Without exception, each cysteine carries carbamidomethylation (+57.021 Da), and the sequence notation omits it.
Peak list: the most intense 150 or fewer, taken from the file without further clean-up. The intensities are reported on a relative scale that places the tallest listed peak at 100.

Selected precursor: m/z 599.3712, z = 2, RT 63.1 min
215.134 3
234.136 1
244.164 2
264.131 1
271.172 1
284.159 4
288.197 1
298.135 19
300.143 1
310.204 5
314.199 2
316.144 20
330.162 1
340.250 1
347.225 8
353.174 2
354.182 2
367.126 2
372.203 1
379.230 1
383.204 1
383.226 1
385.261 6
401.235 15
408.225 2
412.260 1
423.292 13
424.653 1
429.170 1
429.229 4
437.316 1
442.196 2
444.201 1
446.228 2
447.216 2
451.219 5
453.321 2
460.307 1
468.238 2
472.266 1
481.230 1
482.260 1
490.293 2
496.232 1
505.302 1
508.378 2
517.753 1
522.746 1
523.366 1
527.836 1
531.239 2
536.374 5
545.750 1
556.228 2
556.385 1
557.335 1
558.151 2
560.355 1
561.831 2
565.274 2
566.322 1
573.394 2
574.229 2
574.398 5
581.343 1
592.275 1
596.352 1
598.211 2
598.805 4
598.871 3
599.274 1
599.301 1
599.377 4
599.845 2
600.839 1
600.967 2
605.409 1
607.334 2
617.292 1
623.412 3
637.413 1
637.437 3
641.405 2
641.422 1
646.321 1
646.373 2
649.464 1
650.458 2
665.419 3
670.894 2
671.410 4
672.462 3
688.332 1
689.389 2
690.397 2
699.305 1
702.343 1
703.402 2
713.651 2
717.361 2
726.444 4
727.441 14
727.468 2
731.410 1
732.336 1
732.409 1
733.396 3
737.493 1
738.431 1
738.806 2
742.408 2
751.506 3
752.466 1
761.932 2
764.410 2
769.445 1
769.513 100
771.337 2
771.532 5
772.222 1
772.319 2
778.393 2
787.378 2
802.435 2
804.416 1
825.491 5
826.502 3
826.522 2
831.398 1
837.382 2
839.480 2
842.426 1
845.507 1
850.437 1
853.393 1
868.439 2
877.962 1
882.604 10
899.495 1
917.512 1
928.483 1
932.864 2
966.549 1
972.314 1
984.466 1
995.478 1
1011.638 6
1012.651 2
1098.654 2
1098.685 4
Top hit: VSEIPVLILSK (secure)
Mods: none
Monoisotopic mass: 1196.7380 Da
Backbone bonds with an ion: 8 of 10
Order not fixed by the main ion series: L9-K11
Assignments: 298.135 = b3-H2O, 316.144 = b3, 330.162 = int SEI, 347.225 = y3, 385.261 = y7++, 401.235 = a4, 423.292 = int IPVL, 429.229 = b4, 460.307 = y4, 536.374 = int PVLIL, 573.394 = y5, 607.334 = b6-H2O, 623.412 = int PVLILS, 672.462 = y6, 738.431 = b7, 751.506 = y7-H2O, 769.513 = y7, 882.604 = y8, 1011.638 = y9, 1098.685 = y10

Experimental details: Cleaved with trypsin.